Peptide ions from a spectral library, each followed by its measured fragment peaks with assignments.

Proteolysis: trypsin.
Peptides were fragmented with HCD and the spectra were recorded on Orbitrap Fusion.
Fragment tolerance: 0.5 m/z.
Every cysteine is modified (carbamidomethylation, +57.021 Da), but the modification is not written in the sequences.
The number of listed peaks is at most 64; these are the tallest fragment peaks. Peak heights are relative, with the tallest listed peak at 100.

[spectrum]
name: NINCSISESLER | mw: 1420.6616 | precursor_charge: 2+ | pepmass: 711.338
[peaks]
picco 126.0 int. 9
picco 129.1 int. 13
picco 130.1 int. 8
picco 155.0 int. 8
picco 158.9 int. 7
picco 183.1 int. 8
picco 200.2 int. 52 <a2>
picco 201.1 int. 15
picco 228.3 int. 20 <b2>
picco 275.1 int. 9
picco 304.2 int. 7 <y2>
picco 325.3 int. 7 <b3-NH3>
picco 329.2 int. 9
picco 342.2 int. 8 <b3>
picco 343.1 int. 8
picco 417.3 int. 8 <y3>
picco 457.1 int. 9
picco 460.9 int. 9 <y8²⁺>
picco 466.4 int. 7
picco 478.4 int. 7
picco 485.4 int. 7
picco 489.8 int. 9
picco 498.4 int. 7
picco 504.2 int. 20 <y4>
picco 529.6 int. 8
picco 537.6 int. 7
picco 540.9 int. 7 <y9²⁺>
picco 548.3 int. 7
picco 559.6 int. 8
picco 574.2 int. 7
picco 604.2 int. 8
picco 612.6 int. 7
picco 615.1 int. 11
picco 617.0 int. 10
picco 622.7 int. 9
picco 630.9 int. 100
picco 633.4 int. 15 <y5>
picco 656.1 int. 9
picco 657.6 int. 9
picco 675.3 int. 8
picco 702.7 int. 9 <p-H2O²⁺>
picco 720.4 int. 28 <y6>
picco 721.3 int. 8 <y6 isotope>
picco 783.4 int. 7
picco 833.4 int. 20 <y7>
picco 834.3 int. 7 <y7 isotope>
picco 861.9 int. 7
picco 885.9 int. 10
picco 898.6 int. 9
picco 915.8 int. 7
picco 920.5 int. 32 <y8>
picco 921.4 int. 11 <y8 isotope>
picco 955.4 int. 7
picco 962.1 int. 7
picco 1066.6 int. 20
picco 1067.6 int. 7
picco 1080.5 int. 28 <y9>
picco 1081.5 int. 8 <y9 isotope>
picco 1096.6 int. 7
picco 1123.6 int. 8
picco 1160.4 int. 8
picco 1177.4 int. 9
picco 1194.6 int. 65 <y10>
picco 1195.6 int. 21 <y10 isotope>
Confidence: 0.90
Lower-ranked matches: NLNCSISESLER - 0.05